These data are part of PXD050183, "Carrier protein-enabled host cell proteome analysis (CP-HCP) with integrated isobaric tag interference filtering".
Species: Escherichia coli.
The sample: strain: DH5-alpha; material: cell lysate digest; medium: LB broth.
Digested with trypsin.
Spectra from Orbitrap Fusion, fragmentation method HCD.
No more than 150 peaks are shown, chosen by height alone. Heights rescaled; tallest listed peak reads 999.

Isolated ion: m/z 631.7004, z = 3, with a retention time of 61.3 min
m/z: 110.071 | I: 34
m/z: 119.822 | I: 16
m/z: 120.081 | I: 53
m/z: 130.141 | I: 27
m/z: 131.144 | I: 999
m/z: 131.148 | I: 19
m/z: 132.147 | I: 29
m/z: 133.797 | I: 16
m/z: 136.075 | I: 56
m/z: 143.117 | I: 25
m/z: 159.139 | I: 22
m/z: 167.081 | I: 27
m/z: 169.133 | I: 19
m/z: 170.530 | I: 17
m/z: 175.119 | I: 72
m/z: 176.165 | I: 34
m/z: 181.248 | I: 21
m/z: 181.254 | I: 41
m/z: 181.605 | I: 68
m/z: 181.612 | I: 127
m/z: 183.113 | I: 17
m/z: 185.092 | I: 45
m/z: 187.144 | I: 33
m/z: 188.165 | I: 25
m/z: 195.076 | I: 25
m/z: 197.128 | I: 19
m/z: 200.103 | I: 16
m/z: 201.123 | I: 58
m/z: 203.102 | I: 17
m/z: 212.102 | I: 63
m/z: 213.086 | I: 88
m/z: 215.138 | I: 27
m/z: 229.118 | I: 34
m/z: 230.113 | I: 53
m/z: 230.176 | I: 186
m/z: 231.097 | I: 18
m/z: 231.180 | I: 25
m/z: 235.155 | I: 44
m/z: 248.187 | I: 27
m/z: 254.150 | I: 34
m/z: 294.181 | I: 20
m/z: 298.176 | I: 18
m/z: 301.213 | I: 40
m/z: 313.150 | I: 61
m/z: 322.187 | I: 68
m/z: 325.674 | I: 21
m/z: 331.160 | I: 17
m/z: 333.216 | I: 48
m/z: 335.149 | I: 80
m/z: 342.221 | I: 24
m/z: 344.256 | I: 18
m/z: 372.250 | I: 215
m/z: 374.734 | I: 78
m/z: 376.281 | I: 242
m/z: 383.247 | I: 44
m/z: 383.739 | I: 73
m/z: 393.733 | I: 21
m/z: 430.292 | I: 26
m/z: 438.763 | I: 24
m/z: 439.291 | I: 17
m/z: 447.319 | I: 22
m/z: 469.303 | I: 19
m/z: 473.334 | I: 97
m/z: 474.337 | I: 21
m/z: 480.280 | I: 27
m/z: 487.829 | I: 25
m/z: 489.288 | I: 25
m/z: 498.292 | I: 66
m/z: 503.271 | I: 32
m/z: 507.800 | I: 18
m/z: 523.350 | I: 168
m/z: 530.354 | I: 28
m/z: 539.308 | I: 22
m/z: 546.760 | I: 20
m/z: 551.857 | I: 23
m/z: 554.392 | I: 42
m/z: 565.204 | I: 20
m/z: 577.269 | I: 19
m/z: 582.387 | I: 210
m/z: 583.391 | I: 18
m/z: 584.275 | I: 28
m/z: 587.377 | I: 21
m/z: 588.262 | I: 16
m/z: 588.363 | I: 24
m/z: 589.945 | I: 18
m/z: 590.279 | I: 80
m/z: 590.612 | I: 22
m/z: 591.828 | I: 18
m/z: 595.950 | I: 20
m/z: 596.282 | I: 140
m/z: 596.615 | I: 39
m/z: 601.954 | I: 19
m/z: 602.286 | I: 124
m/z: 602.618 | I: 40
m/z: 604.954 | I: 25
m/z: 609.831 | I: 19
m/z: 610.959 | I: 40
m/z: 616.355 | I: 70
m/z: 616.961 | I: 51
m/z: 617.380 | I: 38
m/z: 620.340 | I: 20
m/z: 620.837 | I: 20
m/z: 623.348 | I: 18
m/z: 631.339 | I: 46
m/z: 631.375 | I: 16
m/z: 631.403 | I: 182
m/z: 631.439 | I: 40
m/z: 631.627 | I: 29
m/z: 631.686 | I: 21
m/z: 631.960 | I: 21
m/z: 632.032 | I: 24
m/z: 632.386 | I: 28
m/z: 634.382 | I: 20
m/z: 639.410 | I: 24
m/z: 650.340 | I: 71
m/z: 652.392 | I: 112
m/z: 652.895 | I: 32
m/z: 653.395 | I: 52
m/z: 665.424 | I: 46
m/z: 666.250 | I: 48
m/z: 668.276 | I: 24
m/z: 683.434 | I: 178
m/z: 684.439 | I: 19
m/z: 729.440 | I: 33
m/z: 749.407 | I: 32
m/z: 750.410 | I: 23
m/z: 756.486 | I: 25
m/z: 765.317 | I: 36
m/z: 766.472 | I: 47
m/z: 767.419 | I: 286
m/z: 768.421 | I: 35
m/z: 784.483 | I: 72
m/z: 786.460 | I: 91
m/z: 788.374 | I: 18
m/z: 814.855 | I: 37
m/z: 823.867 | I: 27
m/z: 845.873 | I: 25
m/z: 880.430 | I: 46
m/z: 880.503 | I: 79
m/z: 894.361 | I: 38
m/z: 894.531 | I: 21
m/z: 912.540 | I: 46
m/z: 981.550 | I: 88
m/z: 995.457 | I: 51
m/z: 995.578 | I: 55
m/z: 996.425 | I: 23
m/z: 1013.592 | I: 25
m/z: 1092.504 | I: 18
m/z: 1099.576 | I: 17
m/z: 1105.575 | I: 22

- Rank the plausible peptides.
  [TMT6plex]-AAPLTTQTIDEFK[TMT6plex] 0.99

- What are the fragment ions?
  131.144: reporter
767.419: y4
376.281: y1
372.250: b2
582.387: b4
683.434: b5
523.350: y2
652.392: y3
981.550: y6
880.503: y5
784.483: b6
995.578: b8-18
120.081: immonium F
653.395: y3 M+1
766.472: b6-18
912.540: b7
665.424: b5-18
554.392: a4
301.213: b1
768.421: y4 M+1
749.407: y4-18
132.147: reporter M+1
130.141: reporter
756.486: a6
1013.592: b8
750.410: y4-18 M+1
894.531: b7-18
634.382: y3-18
469.303: b3
131.148: reporter
684.439: b5 M+1
344.256: a2
583.391: b4 M+1

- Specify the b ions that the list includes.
  b1, b2, b3, b4, b5, b6, b7 and b8.

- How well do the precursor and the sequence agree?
  The calculated value is m/z 631.6960, and the resulting error is +7.0 ppm.

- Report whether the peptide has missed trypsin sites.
  Count: 0.